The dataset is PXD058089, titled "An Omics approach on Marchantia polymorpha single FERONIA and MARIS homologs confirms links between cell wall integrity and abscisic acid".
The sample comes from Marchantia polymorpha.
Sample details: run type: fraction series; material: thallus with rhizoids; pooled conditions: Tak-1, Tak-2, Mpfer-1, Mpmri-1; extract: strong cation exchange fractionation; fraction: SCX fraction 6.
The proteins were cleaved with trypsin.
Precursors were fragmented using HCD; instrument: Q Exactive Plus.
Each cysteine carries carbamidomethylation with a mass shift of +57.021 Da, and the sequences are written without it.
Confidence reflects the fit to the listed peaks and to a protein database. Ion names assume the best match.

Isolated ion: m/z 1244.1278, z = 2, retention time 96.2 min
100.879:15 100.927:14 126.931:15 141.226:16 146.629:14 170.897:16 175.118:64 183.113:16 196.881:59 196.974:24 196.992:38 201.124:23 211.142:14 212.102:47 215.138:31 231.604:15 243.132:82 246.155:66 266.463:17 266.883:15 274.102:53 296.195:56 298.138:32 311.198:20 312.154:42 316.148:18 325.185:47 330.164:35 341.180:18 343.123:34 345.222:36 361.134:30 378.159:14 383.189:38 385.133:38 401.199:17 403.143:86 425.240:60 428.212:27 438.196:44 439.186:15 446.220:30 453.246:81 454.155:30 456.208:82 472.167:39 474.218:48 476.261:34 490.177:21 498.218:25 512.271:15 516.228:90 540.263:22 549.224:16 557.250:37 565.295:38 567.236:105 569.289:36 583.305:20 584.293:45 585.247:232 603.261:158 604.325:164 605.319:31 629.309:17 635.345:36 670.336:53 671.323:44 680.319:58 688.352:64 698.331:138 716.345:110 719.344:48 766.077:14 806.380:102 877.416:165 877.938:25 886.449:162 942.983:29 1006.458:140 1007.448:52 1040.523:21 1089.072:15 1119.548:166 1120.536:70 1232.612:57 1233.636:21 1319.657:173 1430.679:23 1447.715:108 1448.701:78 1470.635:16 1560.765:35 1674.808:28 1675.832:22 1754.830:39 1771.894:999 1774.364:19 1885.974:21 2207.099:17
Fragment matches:
175.118	y1
246.155	y2
345.222	y3
476.261	y4
604.325	y6
719.344	y7
806.380	y8
877.416	y9
1006.458	y10
1119.548	y11
1232.612	y12
1319.657	y13
1447.715	y14
1771.894	y17
886.449	y17++
942.983	y18++
243.132	b2
330.164	b3
401.199	b4
516.228	b5
603.261	b6
716.345	b7
1040.523	b10
1430.679	y14-NH3
877.938	y17-NH3++
312.154	b3-H2O
383.189	b4-H2O
498.218	b5-H2O
585.247	b6-H2O
698.331	b7-H2O
215.138	a2
688.352	a7
183.113	SI-H2O internal
201.124	SI internal
211.142	IP internal
212.102	PN internal
274.102	SAD internal
298.138	DSI-H2O internal
316.148	DSI internal
325.185	IPN internal
361.134	SADS internal
403.143	ESAD internal
453.246	PNLQ internal
Sequence: IESADSIPNLQSILEASDGAMVAR (99%)
Modified residues: none; Formula: C104H175N29O39S; Mass error: +3.5 ppm; Share of listed intensity explained: 69%; Backbone bonds with an ion: 19 of 23; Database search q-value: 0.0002; Order not fixed by the main ion series: I1-E2, P8-L10, G19-A20